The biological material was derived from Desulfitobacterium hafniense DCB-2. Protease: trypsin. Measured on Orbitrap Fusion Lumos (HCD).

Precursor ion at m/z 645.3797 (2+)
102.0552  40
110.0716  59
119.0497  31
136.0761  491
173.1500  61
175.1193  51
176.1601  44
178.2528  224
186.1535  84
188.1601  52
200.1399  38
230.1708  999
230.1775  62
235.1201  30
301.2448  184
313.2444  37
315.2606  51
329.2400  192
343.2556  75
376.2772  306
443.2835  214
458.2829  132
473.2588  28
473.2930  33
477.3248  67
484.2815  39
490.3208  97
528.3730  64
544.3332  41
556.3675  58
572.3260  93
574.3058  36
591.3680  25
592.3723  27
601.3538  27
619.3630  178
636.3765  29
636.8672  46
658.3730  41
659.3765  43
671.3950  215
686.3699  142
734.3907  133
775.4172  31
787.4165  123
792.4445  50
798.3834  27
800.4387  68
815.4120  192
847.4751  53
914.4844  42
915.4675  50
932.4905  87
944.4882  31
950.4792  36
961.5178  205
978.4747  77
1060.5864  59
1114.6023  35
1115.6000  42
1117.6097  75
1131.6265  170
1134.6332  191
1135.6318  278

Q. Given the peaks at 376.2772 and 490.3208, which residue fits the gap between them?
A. The interval measures 114.0436 and matches asparagine (N), residue mass 114.0429.

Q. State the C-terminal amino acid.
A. That is lysine (K).

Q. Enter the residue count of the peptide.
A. Residues: 7.

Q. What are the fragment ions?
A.
* 376.28 = y1
* 490.32 = y2
* 619.36 = y3
* 734.39 = y4
* 847.48 = y5
* 961.52 = y6
* 329.24 = b1
* 443.28 = b2
* 556.37 = b3
* 671.40 = b4
* 800.44 = b5
* 914.48 = b6
* 473.29 = y2-17
* 601.35 = y3-18
* 944.49 = y6-17
* 301.24 = a1
* 528.37 = a3
* 636.38 = precursor-18^2
* 636.87 = precursor-17^2
* 102.06 = imm E
* 230.17 = cleaved tag

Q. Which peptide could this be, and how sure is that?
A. [TMT6plex]-VNIDENK[TMT6plex]
How sure: strong, 95%
Other contenders: [TMT6plex]-VNLDENK[TMT6plex] [very weak, 5%]
The sequence fits with Ile and with Leu.

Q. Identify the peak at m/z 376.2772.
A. For m/z 376.2772, the assignment is y1: the last residue (K), charge 1+.

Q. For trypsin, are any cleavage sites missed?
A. None present.

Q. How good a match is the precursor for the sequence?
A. +4.3 ppm, based on a calculated m/z of 645.3769.

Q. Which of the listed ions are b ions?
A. b1, b2, b3, b4, b5 and b6.